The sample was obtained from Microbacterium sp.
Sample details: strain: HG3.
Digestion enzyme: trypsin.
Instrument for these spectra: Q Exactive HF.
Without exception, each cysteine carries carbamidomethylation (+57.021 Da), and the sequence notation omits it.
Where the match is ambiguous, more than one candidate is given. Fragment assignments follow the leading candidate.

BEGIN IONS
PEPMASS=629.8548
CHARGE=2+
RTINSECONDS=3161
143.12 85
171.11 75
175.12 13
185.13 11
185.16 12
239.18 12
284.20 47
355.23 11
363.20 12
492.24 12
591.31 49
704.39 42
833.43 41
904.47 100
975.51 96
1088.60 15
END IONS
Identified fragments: a2 143.12, b2 171.11, y1 175.12, int. IA 185.13, b3 284.20, b4 355.23, y3 363.20, y4 492.24, y5 591.31, y6 704.39, y7 833.43, y8 904.47, y9 975.51, y10 1088.60
Call: AVIAAEIVETSR (near certain, 99%)
Modifications: none
Molecular formula: C54H95N15O19
Calculated mass: 1257.6929 Da
Mass error: +1.7 ppm
Matched intensity: 96%
Backbone bonds with an ion: 9 of 11
Observed mass: 1257.695 Da